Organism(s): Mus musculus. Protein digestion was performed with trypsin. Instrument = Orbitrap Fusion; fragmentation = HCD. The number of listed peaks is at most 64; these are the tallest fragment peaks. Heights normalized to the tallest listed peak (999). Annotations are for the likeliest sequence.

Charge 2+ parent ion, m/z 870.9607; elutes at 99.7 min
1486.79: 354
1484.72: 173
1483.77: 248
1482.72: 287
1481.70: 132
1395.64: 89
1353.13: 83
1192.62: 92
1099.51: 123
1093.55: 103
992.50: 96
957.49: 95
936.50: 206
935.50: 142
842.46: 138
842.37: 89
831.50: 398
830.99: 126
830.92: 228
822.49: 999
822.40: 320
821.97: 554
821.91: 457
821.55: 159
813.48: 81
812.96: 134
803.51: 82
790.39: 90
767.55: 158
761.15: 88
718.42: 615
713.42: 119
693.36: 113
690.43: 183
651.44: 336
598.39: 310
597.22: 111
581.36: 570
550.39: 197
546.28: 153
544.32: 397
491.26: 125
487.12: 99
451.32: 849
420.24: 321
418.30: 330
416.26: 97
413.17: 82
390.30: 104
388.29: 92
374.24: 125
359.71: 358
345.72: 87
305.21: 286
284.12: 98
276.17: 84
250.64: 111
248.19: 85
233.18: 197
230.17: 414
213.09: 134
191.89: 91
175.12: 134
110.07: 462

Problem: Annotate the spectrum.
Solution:
- 451.32: y1
- 550.39: y2
- 651.44: y3
- 821.55: y5
- 420.24: b1
- 546.28: b3-98
- 693.36: b4-98
- 822.40: b5-98
- 992.50: b7-98
- 1093.55: b8-98
- 1192.62: b9-98
- 821.97: prec-98^2+
- 305.21: cleaved tag

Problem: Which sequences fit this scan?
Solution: [TMTpro]-DGS[Phospho]FEGLTVK[TMTpro] (99%)